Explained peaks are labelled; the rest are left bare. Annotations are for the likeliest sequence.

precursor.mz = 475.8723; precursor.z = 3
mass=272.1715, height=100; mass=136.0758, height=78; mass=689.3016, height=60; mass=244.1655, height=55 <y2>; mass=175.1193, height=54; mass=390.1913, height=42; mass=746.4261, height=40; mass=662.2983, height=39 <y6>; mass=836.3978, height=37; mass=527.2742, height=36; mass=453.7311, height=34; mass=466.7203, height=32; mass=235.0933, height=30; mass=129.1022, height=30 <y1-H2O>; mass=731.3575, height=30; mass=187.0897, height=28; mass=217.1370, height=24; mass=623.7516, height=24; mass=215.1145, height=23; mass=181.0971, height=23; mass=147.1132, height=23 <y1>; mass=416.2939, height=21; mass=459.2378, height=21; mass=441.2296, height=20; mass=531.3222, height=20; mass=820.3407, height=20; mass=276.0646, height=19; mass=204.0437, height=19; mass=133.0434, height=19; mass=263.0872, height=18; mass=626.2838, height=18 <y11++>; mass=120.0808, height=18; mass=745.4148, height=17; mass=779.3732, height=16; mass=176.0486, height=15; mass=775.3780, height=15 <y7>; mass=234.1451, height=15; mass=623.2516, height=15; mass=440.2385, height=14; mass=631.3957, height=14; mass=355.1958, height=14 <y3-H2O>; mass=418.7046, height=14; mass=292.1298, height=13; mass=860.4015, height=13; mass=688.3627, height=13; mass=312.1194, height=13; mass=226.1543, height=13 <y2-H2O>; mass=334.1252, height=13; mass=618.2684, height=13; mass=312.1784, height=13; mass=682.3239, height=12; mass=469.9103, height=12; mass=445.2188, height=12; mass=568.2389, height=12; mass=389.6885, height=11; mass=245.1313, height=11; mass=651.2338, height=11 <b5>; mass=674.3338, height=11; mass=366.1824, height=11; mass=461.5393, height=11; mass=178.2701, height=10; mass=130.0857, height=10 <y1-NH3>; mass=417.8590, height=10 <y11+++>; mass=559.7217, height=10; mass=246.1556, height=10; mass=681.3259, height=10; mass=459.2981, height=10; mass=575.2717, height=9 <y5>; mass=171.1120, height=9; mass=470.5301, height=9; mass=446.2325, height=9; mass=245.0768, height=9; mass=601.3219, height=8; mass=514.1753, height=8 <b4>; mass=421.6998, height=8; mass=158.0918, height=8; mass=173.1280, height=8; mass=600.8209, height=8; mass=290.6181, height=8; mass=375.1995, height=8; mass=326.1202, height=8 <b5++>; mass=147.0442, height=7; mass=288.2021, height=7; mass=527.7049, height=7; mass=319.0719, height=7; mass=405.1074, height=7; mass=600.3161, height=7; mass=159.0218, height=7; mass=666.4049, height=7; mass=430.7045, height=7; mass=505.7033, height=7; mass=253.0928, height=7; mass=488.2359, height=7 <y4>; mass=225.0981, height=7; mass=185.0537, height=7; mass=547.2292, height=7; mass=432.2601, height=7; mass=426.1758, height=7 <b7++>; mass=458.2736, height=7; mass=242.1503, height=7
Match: (+43.01)-MHDSHLSSDEPK
Reliability: 0.35

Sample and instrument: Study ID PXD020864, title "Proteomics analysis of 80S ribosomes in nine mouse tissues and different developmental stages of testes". The specimen is from Mus musculus. Sample details: material: brain; time: adult; extract: 80S ribosome (monosome) proteins. The enzyme used for digestion was trypsin. Spectra were acquired by HCD fragmentation; the instrument was Orbitrap Fusion Lumos.